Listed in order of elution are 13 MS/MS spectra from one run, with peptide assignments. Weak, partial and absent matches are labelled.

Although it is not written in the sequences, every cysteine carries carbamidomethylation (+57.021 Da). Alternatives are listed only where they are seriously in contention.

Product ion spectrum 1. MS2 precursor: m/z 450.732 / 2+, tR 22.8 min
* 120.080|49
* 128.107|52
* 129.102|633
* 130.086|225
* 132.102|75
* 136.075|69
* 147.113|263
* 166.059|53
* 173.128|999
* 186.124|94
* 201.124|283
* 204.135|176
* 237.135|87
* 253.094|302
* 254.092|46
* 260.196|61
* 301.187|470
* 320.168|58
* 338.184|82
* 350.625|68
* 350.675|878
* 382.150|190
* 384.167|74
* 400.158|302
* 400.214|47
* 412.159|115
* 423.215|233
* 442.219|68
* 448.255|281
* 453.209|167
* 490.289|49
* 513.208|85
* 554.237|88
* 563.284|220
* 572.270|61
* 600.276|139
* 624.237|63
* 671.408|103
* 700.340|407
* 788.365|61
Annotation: y1 +K 147.113, y2 +G 204.135, y3 +P 301.187, y4 +F 448.255, y5 +D 563.284, y6 +H 700.340, y6^2 350.675, b2 +TV 201.124, b3 +H 338.184, b4 +D 453.209, b5 +F 600.276, y1-H2O 129.102, y1-NH3 130.086, y2-H2O 186.124, b3-H2O 320.168, a2 173.128, precursor-NH3^2 442.219, int(VH) 237.135, int(HD) 253.094, immonium F 120.080
Peptide: TVHDFPGK
Confidence: near certain, 99%

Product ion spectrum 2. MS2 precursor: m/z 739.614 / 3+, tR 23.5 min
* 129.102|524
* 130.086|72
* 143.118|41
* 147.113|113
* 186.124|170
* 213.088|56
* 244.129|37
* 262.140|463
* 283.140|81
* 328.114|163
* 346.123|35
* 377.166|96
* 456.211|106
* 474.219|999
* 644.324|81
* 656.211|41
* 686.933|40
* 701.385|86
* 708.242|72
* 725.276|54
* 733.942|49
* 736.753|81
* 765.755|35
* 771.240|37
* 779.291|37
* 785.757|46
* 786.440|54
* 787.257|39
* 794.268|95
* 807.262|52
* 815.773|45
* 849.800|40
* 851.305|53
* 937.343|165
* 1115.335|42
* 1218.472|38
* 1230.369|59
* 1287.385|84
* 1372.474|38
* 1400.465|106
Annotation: y1 +K 147.113, y2 +D 262.140, y3 +D 377.166, y4 +P 474.219, y6 +GI 644.324, y11 1218.472, y17^2 937.343, y19^3 +GK 686.933, b14^2 787.257, b15^2 +G 815.773, y1-H2O 129.102, y1-NH3 130.086, y2-H2O 244.129, y4-H2O 456.211, b15-NH3^2 807.262, precursor-NH3^3 733.942, int(GK) 186.124, int(PD) 213.088, int(PDD) 328.114
Peptide: [+43.0058]-DGKGDACDHDDDNDGIPDDK
Confidence: long shot, 35%

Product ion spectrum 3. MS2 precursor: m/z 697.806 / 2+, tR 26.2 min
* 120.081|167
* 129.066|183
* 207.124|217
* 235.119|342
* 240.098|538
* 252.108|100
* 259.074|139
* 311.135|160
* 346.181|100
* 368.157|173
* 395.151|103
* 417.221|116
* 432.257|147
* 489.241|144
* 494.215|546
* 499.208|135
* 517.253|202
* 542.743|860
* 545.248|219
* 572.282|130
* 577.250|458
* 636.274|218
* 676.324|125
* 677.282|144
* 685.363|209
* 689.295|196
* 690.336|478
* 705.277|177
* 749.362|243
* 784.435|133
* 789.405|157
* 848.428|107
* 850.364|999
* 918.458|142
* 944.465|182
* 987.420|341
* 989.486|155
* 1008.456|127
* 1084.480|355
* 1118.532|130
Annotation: y3 +NGR 346.181, y4 +A 417.221, y5 +C 577.250, y6 +I 690.336, y7 +C 850.364, y8 +H 987.420, y8^2 494.215, y9 +P 1084.480, y9^2 542.743, b2 +[-18.0106]-EQ 240.098, b3 +A 311.135, b5 +PH 545.248, b6 +C 705.277, a5 517.253, a6 677.282, precursor-NH3^2 689.295, int(PH-CO) 207.124, int(PH) 235.119, int(PHC) 395.151
Peptide: [-18.0106]-EQAPHCICANGR
Confidence: likely, 75%

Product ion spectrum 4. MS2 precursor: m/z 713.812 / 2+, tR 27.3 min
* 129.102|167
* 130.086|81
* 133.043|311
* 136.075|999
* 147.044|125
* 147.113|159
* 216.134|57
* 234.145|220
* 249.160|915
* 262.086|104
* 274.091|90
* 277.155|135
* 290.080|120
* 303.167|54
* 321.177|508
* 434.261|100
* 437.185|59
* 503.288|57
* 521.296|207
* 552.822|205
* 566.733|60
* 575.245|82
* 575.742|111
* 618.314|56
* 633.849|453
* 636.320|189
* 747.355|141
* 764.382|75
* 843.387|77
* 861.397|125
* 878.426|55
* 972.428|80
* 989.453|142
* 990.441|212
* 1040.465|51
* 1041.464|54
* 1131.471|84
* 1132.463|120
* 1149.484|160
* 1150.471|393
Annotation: no ion series assigned
Peptide: unidentified

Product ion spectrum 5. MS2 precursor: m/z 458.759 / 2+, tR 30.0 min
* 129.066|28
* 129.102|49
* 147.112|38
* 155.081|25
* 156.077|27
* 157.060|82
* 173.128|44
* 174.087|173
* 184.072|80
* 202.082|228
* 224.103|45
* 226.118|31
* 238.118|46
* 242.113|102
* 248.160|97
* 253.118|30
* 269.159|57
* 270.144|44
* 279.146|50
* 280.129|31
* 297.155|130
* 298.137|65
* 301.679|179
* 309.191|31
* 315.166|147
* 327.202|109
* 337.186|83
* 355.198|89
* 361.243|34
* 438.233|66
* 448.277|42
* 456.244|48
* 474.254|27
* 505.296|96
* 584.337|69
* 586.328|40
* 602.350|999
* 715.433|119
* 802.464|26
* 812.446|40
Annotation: y1 +K 147.112, y2 +T 248.160, y3 +I 361.243, y4 +S 448.277, y5 +G 505.296, y6 +P 602.350, y6^2 301.679, y7 +L 715.433, y8 +S 802.464, b2 +NS 202.082, b3 +L 315.166, y1-H2O 129.102, y6-H2O 584.337, b2-H2O 184.072, b3-H2O 297.155, b3-NH3 298.137, a2 174.087, int(PG) 155.081, int(PGS-H2O) 224.103, int(PGS) 242.113, int(SLPG) 355.198, int(PGSIT) 456.244
Peptide: NSLPGSITK
Confidence: near certain, 99%

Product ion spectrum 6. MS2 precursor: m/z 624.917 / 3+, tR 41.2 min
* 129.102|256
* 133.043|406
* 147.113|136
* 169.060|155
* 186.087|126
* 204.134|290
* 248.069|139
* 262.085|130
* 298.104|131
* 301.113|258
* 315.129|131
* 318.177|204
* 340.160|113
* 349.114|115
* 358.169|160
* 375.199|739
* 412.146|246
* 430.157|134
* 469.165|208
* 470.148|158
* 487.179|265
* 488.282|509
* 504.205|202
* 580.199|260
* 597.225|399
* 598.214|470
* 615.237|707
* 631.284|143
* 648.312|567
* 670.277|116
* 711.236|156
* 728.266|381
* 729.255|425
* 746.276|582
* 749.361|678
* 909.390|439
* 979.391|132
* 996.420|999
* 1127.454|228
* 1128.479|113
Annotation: y1 +K 147.113, y2 +G 204.134, y3 +N 318.177, y4 +G 375.199, y5 +L 488.282, y6 +C 648.312, y7 +T 749.361, y8 +C 909.390, y9 +S 996.420, y10 +M 1127.454, b2 +QG 186.087, b3 +E 315.129, b4 +N[+0.9840] 430.157, b5 +G 487.179, b6 +Q 615.237, b7 +M 746.276, y1-H2O 129.102, y4-NH3 358.169, y6-NH3 631.284, y9-NH3 979.391, b2-NH3 169.060, b3-NH3 298.104, b4-H2O 412.146, b5-H2O 469.165, b5-NH3 470.148, b6-H2O 597.225, b6-NH3 598.214, b7-H2O 728.266, b7-NH3 729.255, int(SC) 248.069, int(CT) 262.085, int(N[+0.9840]GQ) 301.113, int(SCT) 349.114, immonium C(cam) 133.043
Peptide: QGEN[+0.9840]GQMMSCTCLGNGK
Confidence: very likely, 95%

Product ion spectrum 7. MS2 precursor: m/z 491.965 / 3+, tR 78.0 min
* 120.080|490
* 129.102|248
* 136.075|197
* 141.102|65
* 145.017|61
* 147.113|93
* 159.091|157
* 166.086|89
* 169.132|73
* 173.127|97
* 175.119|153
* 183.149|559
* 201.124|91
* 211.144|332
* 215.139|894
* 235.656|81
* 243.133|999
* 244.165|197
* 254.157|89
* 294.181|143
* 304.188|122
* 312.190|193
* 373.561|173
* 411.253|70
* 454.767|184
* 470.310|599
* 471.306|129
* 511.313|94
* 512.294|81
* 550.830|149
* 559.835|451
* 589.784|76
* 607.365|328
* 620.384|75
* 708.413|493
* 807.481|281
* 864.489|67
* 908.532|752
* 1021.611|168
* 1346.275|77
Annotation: y1 +R 175.119, y4 +PVV 470.310, y4^2 235.656, y5 +H 607.365, y5^2 304.188, y6 +T 708.413, y7 +V 807.481, y8 +T 908.532, y8^2 454.767, y9 +L 1021.611, y9^2 511.313, y10^2 +P 559.835, y10^3 373.561, y11^3 +I 411.253, b2 +LE 243.133, y10-H2O^2 550.830, a2 215.139, int(TV-CO) 173.127, int(IP-CO) 183.149, int(TV) 201.124, int(IP) 211.144, int(PLT-H2O) 294.181, int(PLT) 312.190
Peptide: LEIPLTVTHPVVR
Confidence: near certain, 99%

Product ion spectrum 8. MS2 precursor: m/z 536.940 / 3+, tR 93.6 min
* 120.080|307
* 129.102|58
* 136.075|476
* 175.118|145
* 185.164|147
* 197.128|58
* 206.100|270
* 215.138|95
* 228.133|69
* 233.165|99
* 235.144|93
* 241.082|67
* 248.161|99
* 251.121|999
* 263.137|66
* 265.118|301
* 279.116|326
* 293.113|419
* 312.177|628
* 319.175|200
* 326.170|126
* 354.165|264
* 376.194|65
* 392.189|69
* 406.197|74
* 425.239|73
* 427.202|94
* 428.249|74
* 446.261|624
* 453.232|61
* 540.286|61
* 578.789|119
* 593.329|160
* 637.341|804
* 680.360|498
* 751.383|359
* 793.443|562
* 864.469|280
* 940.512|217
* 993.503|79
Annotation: y1 +R 175.118, y2 +H 312.177, y3 +D 427.202, y4 +L 540.286, y5 +P 637.341, y5^2 319.175, y6 +N 751.383, y6^2 376.194, y7 +L 864.469, y8 +E 993.503, y9^2 +Y 578.789, b2 +[-18.0106]-EE 241.082, b3 +L 354.165, b4 +V 453.232, a3 326.170, a4 425.239, int(YEL) 406.197, immonium Y 136.075
Peptide: [-18.0106]-EELVYELNPLDHR
Confidence: likely, 70%

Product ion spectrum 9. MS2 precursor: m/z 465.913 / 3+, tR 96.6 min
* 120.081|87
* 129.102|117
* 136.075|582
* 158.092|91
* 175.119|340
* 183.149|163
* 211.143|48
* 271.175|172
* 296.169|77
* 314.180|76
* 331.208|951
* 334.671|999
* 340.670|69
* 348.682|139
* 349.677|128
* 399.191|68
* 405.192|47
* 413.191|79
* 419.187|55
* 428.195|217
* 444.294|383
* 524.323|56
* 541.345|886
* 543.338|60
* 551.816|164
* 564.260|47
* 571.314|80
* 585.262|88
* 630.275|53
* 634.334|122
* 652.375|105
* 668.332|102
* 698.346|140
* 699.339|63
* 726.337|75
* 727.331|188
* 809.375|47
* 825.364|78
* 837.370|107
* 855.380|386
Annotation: y1 +R 175.119, y3 +GV 331.208, y4 +I 444.294, y5 +P 541.345, y5^2 271.175, y11^2 634.334, b8 855.380, y1-NH3 158.092, y3-NH3 314.180, y5-NH3 524.323, b8-H2O 837.370, int(PL-CO) 183.149, int(PL) 211.143, int(PLSIE[+23.9581]) 564.260, immonium Y 136.075
Peptide: GAYPLSIEPIGVR + an aluminium ion in place of three protons (+23.958 Da) (site open)
Confidence: toss-up, 40%

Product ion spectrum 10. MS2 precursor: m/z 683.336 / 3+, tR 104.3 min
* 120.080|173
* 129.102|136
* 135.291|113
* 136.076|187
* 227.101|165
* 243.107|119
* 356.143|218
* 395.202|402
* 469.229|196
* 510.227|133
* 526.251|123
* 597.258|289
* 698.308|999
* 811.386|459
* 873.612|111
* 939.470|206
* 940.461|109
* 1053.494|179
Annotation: y3 +YGR 395.202, y4 +D 510.227, y5 +S 597.258, y6 +T 698.308, y9 +NQL 1053.494, b8 811.386, int(PE) 227.101, int(NQ) 243.107, int(PEE) 356.143, int(PEEL) 469.229, int(PEELG) 526.251, immonium Y 136.076
Peptide: TSPEELGPLANQLTSDYGR
Confidence: very likely, 90%

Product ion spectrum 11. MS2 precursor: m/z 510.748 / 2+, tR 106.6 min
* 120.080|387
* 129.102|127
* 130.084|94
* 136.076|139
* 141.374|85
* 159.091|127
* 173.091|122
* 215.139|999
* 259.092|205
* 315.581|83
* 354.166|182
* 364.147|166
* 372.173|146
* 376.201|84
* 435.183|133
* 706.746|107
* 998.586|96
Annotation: y2 +PV 215.139, b2 +EE 259.092, b3 +L 372.173, b3-H2O 354.166, int(AT) 173.091, immonium F 120.080
Peptide: EELATFDPV
Confidence: likely, 65%

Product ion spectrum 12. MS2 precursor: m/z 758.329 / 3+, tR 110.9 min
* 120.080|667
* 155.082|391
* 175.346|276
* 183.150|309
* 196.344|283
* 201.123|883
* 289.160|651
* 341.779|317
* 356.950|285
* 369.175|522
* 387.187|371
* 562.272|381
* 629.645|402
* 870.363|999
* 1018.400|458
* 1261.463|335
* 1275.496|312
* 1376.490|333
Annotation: y2 +NR 289.160, y4 +CI 562.272, y10 1261.463, y15^2 870.363, b4 387.187, b4-H2O 369.175, a2 201.123, int(PG) 155.082, immonium F 120.080
Peptide: DLTGFPGPLNDQDN[-17.0265]EDCINR
Confidence: long shot, 35%

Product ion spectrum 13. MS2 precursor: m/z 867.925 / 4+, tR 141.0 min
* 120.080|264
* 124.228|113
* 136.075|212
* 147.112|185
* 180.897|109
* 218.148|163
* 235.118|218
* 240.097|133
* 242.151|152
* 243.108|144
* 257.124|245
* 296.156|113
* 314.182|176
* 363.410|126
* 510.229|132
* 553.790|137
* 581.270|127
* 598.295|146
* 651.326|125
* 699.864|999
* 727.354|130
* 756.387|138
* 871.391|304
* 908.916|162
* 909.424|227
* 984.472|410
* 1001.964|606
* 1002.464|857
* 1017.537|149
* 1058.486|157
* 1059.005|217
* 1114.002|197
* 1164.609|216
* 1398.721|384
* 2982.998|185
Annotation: y1 +K 147.112, y2 +A 218.148, y9 1017.537, y10 +F 1164.609, y11^2 +H 651.326, y12 +P 1398.721, y12^2 699.864, y16^2 908.916, y18^2 +GE 1001.964, y19^2 +I 1058.486, b3 +AGN 243.108, b7 598.295, b10 +SGE 871.391, b11 +L 984.472, y20-NH3^2 1114.002, b6-NH3 510.229, b7-NH3 581.270, int(PH) 235.118, int(LQ) 242.151, int(QQ) 257.124, immonium F 120.080, y16^2+i 909.424, y18^2+i 1002.464
Peptide: AGNVGQASGELLQQIGESDTDPHFQDALMQLAK
Confidence: very likely, 90%

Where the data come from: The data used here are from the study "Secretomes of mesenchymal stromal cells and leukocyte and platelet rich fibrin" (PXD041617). The sample was obtained from Homo sapiens. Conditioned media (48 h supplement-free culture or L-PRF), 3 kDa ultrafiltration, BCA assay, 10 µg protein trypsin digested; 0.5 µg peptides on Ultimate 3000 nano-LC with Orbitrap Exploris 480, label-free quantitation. Sample details: material: L-PRF conditioned medium; extract: conditioned medium, 3 kDa ultrafiltration. Digestion was done with trypsin. How were the ions fragmented? By HCD.